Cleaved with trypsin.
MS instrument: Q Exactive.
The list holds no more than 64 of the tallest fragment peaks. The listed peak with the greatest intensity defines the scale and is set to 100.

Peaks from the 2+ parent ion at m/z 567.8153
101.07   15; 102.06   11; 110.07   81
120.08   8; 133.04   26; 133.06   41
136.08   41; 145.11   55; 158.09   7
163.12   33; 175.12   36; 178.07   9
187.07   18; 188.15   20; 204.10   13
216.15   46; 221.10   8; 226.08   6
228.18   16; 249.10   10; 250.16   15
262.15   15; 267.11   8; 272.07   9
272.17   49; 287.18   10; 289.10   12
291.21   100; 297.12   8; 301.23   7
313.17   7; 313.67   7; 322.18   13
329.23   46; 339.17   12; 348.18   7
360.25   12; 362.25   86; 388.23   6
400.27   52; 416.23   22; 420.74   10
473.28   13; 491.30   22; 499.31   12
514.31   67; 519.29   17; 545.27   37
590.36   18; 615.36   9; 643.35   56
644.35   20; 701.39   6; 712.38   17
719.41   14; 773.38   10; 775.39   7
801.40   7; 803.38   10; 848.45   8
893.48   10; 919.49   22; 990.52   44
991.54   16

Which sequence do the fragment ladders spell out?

With a charge of 2+, the precursor at m/z 567.8153 amounts to 1133.616 Da as a neutral molecule.

y series, read from the C-terminus, starting from water plus a proton (19.018):
y1 291.21: +272.19 = K(+144.10)
y2 362.25: +71.04 = A
y3 491.30: +129.05 = E
y4 590.36: +99.06 = V
y5 719.41: +129.05 = E
y6 848.45: +129.04 = E
y7 919.49: +71.04 = A
The last y ion falls 215.13 short of MH+, which corresponds to A with the terminal +144.10

The b-ion series, read from the N-terminus, with a start of 1.007 (one proton):
b1 216.15: +215.14 = A with the terminal +144.10
b2 287.18: +71.03 = A
b3 416.23: +129.05 = E
b4 545.27: +129.04 = E
b6 773.38: +228.11 = a gap (could be D + L/I, or E + V, or M + P, in either order)
Mass difference, last b ion to MH+ minus H2O: 343.23 = a gap (could be A + K(+144.10), in either order)

Peptide matched to the spectrum: [iTRAQ4plex]-AAEEVEAK[iTRAQ4plex], computed mass 1133.617 Da.

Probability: 0.99
Marked peaks:
ion	m/z
immonium E	102.06
whole tag	145.11
a1	188.15
b1	216.15
b2	287.18
y1	291.21
y2	362.25
a3	388.23
b3	416.23
y3-H2O	473.28
y3	491.30
b4	545.27
y4	590.36
y5-H2O	701.39
y5	719.41
b6	773.38
y6	848.45
y7	919.49